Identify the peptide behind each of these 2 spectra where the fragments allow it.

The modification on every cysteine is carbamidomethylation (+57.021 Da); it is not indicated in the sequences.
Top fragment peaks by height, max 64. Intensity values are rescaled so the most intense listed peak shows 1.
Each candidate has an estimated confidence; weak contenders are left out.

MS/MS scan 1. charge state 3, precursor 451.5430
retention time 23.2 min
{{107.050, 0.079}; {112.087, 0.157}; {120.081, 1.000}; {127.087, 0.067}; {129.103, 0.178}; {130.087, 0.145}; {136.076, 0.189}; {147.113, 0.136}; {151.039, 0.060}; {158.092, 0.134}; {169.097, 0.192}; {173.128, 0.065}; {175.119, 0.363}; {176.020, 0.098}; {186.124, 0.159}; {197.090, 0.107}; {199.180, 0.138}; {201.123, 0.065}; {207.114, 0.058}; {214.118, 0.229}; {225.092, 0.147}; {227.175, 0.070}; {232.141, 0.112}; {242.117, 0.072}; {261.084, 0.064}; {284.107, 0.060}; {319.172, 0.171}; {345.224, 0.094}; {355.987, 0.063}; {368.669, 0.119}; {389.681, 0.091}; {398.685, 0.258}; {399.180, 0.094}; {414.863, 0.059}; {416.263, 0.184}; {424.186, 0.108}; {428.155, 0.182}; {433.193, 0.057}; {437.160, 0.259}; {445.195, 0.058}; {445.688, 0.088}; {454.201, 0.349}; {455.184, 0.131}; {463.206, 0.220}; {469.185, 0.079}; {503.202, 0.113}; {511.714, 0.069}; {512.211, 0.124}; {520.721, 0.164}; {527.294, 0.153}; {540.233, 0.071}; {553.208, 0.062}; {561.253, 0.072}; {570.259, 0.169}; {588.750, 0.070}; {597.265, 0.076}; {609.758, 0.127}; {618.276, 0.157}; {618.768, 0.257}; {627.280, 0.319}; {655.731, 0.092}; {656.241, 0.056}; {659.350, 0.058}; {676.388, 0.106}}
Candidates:
  VNVDEVGGEALGR and a calcium ion in place of two protons (+37.947 Da), position not fixed by the fragments | highly likely
Labelled peaks:
112.09: immonium R-NH3
158.09: y1-NH3
175.12: y1
186.12: a2
197.09: b2-NH3
214.12: b2
232.14: y2
345.22: y3
416.26: y4
454.20: y9-H2O++
463.21: y9++
511.71: y10-H2O++
512.21: y10-NH3++
520.72: y10++
527.29: y5-H2O
561.25: y11-H2O++
570.26: y11++
618.28: y12-H2O++
618.77: y12-NH3++
627.28: y12++
659.35: y7

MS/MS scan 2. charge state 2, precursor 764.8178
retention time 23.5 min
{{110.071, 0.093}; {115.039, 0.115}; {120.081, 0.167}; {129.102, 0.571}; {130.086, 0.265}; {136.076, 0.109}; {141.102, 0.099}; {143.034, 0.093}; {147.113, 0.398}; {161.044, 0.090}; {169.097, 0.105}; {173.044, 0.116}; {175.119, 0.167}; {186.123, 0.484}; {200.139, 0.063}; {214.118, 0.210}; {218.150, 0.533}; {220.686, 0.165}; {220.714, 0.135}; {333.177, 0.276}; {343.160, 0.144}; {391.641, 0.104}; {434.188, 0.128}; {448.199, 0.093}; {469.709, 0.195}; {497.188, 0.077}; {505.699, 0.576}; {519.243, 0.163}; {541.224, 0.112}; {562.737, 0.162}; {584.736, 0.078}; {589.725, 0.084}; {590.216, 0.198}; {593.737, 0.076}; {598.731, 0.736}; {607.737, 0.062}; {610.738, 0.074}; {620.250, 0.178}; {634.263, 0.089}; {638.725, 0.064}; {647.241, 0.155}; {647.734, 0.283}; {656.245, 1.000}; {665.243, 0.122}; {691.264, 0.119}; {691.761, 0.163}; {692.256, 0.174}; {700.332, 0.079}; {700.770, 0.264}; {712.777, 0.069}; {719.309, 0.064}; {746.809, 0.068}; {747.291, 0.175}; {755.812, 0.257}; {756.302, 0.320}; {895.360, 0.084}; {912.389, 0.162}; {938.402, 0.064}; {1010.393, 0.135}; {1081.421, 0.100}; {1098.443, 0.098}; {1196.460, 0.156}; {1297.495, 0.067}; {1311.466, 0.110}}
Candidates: unassigned

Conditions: The protease here was trypsin. Mass spectrometer Q Exactive HF, fragmentation HCD.